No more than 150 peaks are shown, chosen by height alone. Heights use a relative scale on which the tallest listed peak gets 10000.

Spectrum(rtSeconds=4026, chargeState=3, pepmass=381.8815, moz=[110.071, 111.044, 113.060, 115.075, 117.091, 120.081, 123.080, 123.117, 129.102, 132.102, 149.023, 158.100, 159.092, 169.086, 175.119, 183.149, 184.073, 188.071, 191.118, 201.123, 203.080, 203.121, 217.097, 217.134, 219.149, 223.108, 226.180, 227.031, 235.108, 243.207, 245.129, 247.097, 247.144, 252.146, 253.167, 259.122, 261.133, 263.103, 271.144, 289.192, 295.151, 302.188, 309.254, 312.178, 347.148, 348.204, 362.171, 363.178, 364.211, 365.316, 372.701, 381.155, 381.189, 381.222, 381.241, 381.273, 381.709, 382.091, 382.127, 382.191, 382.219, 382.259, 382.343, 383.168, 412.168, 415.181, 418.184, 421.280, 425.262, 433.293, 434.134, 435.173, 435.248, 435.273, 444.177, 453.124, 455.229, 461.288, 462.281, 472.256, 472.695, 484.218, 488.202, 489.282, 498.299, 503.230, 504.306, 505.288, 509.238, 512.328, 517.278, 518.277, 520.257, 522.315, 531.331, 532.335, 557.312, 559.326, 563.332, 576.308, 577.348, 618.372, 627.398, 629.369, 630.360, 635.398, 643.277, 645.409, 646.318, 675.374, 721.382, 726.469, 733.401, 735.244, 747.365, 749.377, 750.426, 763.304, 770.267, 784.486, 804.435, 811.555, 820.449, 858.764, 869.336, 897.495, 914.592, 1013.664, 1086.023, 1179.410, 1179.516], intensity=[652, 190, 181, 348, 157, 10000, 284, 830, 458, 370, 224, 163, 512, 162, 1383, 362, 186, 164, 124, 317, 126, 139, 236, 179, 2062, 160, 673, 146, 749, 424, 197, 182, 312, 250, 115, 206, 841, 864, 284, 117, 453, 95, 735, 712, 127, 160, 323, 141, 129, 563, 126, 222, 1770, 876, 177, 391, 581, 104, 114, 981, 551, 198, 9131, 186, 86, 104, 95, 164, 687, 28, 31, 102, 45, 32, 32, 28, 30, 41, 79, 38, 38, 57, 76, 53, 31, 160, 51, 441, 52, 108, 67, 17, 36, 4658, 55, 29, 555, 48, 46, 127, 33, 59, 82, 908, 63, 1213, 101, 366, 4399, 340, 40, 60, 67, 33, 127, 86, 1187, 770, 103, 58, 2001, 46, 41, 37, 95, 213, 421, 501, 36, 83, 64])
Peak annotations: 175.119 y1; 312.178 y2; 425.262 y3; 522.315 y4; 635.398 y5; 750.426 y6; 897.495 y7; 247.144 b2; 509.238 b4; 295.151 y2-17; 504.306 y4-18; 505.288 y4-17; 618.372 y5-17; 733.401 y6-17; 219.149 a2; 235.108 internal FD-28; 263.103 internal FD; 348.204 internal PIH; 362.171 internal VFD; 461.288 internal LPIH; 110.071 imm H; 120.081 imm F; 363.178 internal VFD 13C
Hits:
* FVFDLPIHR [99%]
Modifications: none | Molecular formula: C56H82N14O12 | Monoisotopic mass: 1142.6237 Da | Mass error: -0.9 ppm | Explained intensity: 40% | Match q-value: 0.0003 | Protein: Guanylate-binding protein 3 (GBP3, Q9H0R5) | Protein's organism: Homo sapiens | Measured neutral mass: 1142.623 Da | Order not fixed by the main ion series: F1-V2

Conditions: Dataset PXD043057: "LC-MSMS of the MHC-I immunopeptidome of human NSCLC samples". Organism of origin: Homo sapiens. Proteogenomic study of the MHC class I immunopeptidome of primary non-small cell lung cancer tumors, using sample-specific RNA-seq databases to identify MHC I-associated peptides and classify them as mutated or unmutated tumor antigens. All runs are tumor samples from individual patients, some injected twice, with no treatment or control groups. Experimental condition: material: lung tumor tissue; clinical group: non-small cell lung carcinoma; extract: MHC class I immunoprecipitation (W6/32), eluted peptides. The samples were not digested with a protease. The peptides were measured on orbitrap.